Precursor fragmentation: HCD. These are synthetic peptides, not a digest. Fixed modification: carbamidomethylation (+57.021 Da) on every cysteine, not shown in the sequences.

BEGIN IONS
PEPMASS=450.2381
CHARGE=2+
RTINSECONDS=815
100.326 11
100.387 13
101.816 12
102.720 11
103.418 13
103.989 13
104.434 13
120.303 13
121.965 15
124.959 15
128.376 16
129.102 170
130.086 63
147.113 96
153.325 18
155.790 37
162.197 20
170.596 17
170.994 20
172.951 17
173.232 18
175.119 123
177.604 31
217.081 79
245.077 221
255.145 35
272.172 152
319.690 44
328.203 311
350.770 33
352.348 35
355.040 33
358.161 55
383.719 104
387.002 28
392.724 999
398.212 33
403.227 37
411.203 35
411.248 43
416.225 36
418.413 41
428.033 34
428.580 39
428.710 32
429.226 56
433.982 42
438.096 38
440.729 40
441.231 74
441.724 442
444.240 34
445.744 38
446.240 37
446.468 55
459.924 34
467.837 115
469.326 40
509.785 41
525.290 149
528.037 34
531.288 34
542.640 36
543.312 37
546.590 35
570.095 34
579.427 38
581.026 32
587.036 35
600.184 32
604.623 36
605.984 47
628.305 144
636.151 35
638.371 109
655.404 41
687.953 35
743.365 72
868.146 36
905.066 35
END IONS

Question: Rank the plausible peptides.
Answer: DEINRPR
ID confidence: 95%

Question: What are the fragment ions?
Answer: 175.119 (y1) | 272.172 (y2) | 655.404 (y5) | 328.203 (y5++) | 392.724 (y6++) | 245.077 (b2) | 358.161 (b3) | 628.305 (b5) | 255.145 (y2-NH3) | 411.248 (y3-NH3) | 525.290 (y4-NH3) | 638.371 (y5-NH3) | 319.690 (y5-NH3++) | 383.719 (y6-H2O++) | 217.081 (a2) | 441.231 (prec-H2O++) | 441.724 (prec-NH3++)

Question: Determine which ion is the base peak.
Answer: m/z 392.724 is labelled y6++, which refers to the last 6 residues (EINRPR), charge 2+.

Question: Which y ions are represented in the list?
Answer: y1, y2, y5 and y6.

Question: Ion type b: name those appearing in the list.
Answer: b2, b3 and b5.

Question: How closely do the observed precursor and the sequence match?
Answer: Referenced to the computed m/z of 450.2383, the error is -0.5 ppm.